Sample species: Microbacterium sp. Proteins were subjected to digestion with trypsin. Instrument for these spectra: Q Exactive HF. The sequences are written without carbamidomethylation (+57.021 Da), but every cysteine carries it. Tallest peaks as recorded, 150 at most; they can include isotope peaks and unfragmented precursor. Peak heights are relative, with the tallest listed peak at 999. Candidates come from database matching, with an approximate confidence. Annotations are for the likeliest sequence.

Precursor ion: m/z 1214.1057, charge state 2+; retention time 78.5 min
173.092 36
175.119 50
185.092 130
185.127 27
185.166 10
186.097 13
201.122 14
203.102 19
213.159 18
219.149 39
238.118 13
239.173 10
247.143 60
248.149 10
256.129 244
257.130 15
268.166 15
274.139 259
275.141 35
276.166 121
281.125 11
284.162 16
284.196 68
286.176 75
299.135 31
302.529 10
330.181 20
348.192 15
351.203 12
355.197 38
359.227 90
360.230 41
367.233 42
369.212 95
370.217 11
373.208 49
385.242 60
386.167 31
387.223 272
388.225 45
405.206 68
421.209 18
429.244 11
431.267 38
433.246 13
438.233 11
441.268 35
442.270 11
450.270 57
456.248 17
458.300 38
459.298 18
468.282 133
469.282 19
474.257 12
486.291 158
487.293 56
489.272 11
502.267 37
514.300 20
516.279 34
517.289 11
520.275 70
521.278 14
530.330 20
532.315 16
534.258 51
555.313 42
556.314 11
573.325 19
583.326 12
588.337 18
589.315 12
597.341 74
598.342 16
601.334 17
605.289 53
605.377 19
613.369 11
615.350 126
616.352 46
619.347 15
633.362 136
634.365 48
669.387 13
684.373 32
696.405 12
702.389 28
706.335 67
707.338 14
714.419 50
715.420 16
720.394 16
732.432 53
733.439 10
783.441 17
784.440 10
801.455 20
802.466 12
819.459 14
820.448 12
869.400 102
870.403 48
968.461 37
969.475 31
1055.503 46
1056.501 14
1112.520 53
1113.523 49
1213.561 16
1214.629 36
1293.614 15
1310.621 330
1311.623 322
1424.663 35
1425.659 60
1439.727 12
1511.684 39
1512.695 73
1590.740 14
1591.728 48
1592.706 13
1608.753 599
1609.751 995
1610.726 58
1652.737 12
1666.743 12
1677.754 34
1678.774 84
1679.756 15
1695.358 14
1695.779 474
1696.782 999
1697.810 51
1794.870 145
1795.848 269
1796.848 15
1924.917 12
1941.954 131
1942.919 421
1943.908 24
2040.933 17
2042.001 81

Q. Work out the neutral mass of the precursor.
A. Take the m/z, subtract 1.00728, multiply what remains by 2, and you get 2426.197 Da.

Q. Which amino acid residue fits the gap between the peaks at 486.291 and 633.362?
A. The spacing of 147.071 matches phenylalanine (F), whose residue mass is 147.068.

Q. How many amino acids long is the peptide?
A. 23 residues.

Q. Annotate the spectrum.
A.
- 175.12: y1 +R
- 276.17: y2 +T
- 405.21: y3 +E
- 534.26: y4 +E
- 605.29: y5 +A
- 706.34: y6 +T
- 869.40: y7 +Y
- 968.46: y8 +V
- 1055.50: y9 +S
- 1112.52: y10 +G
- 1310.62: y12 +PT
- 1424.66: y13 +N
- 1511.68: y14 +S
- 1608.75: y15 +P
- 1695.78: y16 +S
- 203.10: b2 +TT
- 274.14: b3 +A
- 387.22: b4 +L
- 486.29: b5 +V
- 633.36: b6 +F
- 732.43: b7 +V
- 819.46: b8 +S
- 1590.74: y15-H2O
- 1591.73: y15-NH3
- 1677.75: y16-H2O
- 185.09: b2-H2O
- 256.13: b3-H2O
- 369.21: b4-H2O
- 468.28: b5-H2O
- 615.35: b6-H2O
- 714.42: b7-H2O
- 801.46: b8-H2O
- 359.23: a4
- 458.30: a5
- 173.09: internal TA
- 185.13: internal AL
- 185.17: internal LV-CO
- 213.16: internal LV
- 219.15: internal VF-CO
- 247.14: internal VF
- 268.17: internal TAL-H2O
- 281.13: internal PSN-H2O
- 284.16: internal VSP
- 284.20: internal ALV
- 286.18: internal TAL
- 299.14: internal PSN
- 360.23: internal LVF
- 385.24: internal TALV
- 386.17: internal SPSN
- 431.27: internal ALVF
- 433.25: internal VFVS
- 459.30: internal LVFV
- 186.10: b2-H2O M+1
- 248.15: internal VF M+1
- 257.13: b3-H2O M+1
- 275.14: b3 M+1
- 370.22: b4-H2O M+1
- 388.23: b4 M+1
- 469.28: b5-H2O M+1
- 487.29: b5 M+1
- 616.35: b6-H2O M+1
- 634.37: b6 M+1
- 707.34: y6 M+1
- 715.42: b7-H2O M+1
- 733.44: b7 M+1
- 870.40: y7 M+1
- 1056.50: y9 M+1
- 1113.52: y10 M+1
- 1311.62: y12 M+1
- 1425.66: y13 M+1
- 1609.75: y15 M+1

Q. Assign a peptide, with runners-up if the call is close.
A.
1. TTALVFVSPSNPTGSVYTAEETR [99%]

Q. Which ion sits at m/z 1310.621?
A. At m/z 1310.621: y12, corresponding to the last 12 residues (PTGSVYTAEETR), charge 1+.

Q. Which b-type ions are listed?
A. b2, b3, b4, b5, b6, b7 and b8.